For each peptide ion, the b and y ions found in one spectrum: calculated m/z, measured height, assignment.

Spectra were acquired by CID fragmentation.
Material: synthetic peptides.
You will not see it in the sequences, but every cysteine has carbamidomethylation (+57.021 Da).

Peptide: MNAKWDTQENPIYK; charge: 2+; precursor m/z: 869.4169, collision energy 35
246.091	2	b(2)
310.176	14	y(2)
317.128	12	b(3)
423.260	3	y(3)
445.223	8	b(4)
446.232	2	y(7)++
488.221	2	b(8)++
496.756	1	y(8)++
520.313	34	y(4)
554.269	1	y(9)++
609.764	3	b(10)++
631.302	27	b(5)
634.356	25	y(5)
658.290	3	b(11)++
711.357	32	y(11)++
714.832	5	b(12)++
746.329	49	b(6)
763.398	15	y(6)
796.364	3	b(13)++
803.897	7	y(13)++
847.377	12	b(7)
891.457	10	y(7)
975.435	8	b(8)
992.505	43	y(8)
1104.478	15	b(9)
1107.532	72	y(9)
1218.521	28	b(10)
1293.611	100	y(10)
1315.574	1	b(11)
1421.706	6	y(11)
1428.658	17	b(12)
1492.743	3	y(12)
1591.721	5	b(13)

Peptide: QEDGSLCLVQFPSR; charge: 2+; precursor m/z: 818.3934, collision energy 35
258.108	3	b(2)
262.151	2	y(2)
359.204	49	y(3)
373.135	2	b(3)
430.157	5	b(4)
503.761	2	y(8)++
506.272	100	y(4)
517.189	4	b(5)
560.303	2	y(9)++
603.819	2	y(10)++
630.273	12	b(6)
632.329	2	y(11)++
634.331	91	y(5)
689.843	3	y(12)++
733.399	48	y(6)
754.364	8	y(13)++
790.304	29	b(7)
846.483	35	y(7)
903.388	10	b(8)
1002.456	22	b(9)
1006.514	55	y(8)
1119.598	23	y(9)
1130.515	29	b(10)
1206.630	2	y(10)
1263.651	9	y(11)
1277.583	20	b(11)
1374.636	2	b(12)
1378.678	11	y(12)
1461.668	2	b(13)

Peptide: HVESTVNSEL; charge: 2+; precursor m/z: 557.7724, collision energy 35
261.145	4	y(2)
327.166	2	b(6)++
348.177	9	y(3)
366.177	4	b(3)
384.188	6	b(7)++
427.704	19	b(8)++
453.209	2	b(4)
462.219	25	y(4)
492.225	100	b(9)++
653.325	38	b(6)
749.368	2	y(7)
767.368	25	b(7)
854.400	19	b(8)
983.443	26	b(9)

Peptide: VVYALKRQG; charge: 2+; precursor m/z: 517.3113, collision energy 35
199.144	7	b(2)
204.098	1	y(2)
301.193	3	y(5)++
336.711	4	y(6)++
360.199	14	y(3)
362.207	10	b(3)
415.766	2	b(7)++
418.243	100	y(7)++
433.245	8	b(4)
467.777	13	y(8)++
479.795	43	b(8)++
488.294	24	y(4)
546.329	4	b(5)
601.378	18	y(5)
672.415	26	y(6)
674.424	1	b(6)
830.525	6	b(7)
835.478	30	y(7)

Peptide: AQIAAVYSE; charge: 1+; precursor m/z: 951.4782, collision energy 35
313.187	3	b(3)
384.224	2	b(4)
398.156	4	y(3)
455.261	15	b(5)
497.224	2	y(4)
554.330	82	b(6)
568.261	6	y(5)
639.298	11	y(6)
717.393	100	b(7)
752.383	18	y(7)
804.425	77	b(8)
880.441	2	y(8)

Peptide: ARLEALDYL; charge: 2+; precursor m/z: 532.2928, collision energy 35
295.165	22	y(2)
385.214	3	b(7)++
410.192	19	y(3)
466.745	100	b(8)++
470.272	7	b(4)
523.276	64	y(4)
541.309	7	b(5)
594.313	4	y(5)
654.393	44	b(6)
769.420	44	b(7)
836.440	2	y(7)
932.484	40	b(8)

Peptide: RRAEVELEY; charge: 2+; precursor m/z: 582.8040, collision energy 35
182.081	3	y(1)
257.148	8	b(4)++
306.682	3	b(5)++
311.124	3	y(2)
313.210	3	b(2)
371.204	57	b(6)++
384.247	4	b(3)
424.208	3	y(3)
427.746	24	b(7)++
492.267	100	b(8)++
513.289	3	b(4)
553.250	1	y(4)
612.358	2	b(5)
741.400	4	b(6)
854.484	2	b(7)
983.527	1	b(8)

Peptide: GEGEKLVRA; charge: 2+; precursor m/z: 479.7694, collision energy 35
187.071	14	b(2)
244.093	4	b(3)
246.156	9	y(2)
293.705	7	y(5)++
345.224	23	y(3)
357.195	3	b(7)++
358.227	3	y(6)++
373.135	6	b(4)
386.737	100	y(7)++
435.246	28	b(8)++
451.259	4	y(8)++
458.309	49	y(4)
501.230	3	b(5)
586.404	32	y(5)
614.314	5	b(6)
713.383	6	b(7)
715.446	5	y(6)
772.468	18	y(7)

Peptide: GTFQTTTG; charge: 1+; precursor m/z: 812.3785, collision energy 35
379.182	5	y(4)
434.203	12	b(4)
507.241	14	y(5)
535.251	42	b(5)
636.299	98	b(6)
654.309	14	y(6)
737.346	100	b(7)

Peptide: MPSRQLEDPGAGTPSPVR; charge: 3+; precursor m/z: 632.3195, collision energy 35
278.166	10	y(5)++
357.192	3	b(6)++
371.240	5	y(3)
421.713	7	b(7)++
458.272	5	y(4)
469.756	38	y(10)++
472.234	3	b(4)
479.227	38	b(8)++
527.270	15	y(11)++
555.325	100	y(5)
556.264	46	b(10)++
591.791	72	y(12)++
600.292	3	b(5)
620.293	41	b(12)++
648.333	8	y(13)++
656.373	15	y(6)
670.817	95	b(13)++
712.362	3	y(14)++
713.376	48	b(6)
784.431	7	y(8)
790.413	3	y(15)++
833.929	7	y(16)++
841.453	7	y(9)
842.419	54	b(7)
882.455	13	y(17)++
938.505	18	y(10)
957.446	54	b(8)
1053.532	2	y(11)
1111.520	2	b(10)
1182.557	3	b(11)
1340.626	3	b(13)

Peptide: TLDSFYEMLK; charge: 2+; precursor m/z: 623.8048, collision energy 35
215.139	16	b(2)
260.197	2	y(2)
330.166	8	b(3)
391.237	3	y(3)
417.198	4	b(4)
520.280	6	y(4)
564.266	6	b(5)
573.281	2	y(9)++
683.343	21	y(5)
727.330	2	b(6)
830.412	11	y(6)
856.372	2	b(7)
917.444	20	y(7)
987.413	1	b(8)
1032.471	100	y(8)
1100.497	5	b(9)

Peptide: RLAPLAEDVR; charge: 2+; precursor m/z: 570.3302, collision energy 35
175.119	4	y(1)
274.187	60	y(2)
389.214	2	y(3)
400.219	1	y(7)++
551.366	3	b(5)
622.404	2	b(6)
751.446	4	b(7)
799.431	2	y(7)
866.473	100	b(8)
870.468	1	y(8)
965.541	3	b(9)
983.552	2	y(9)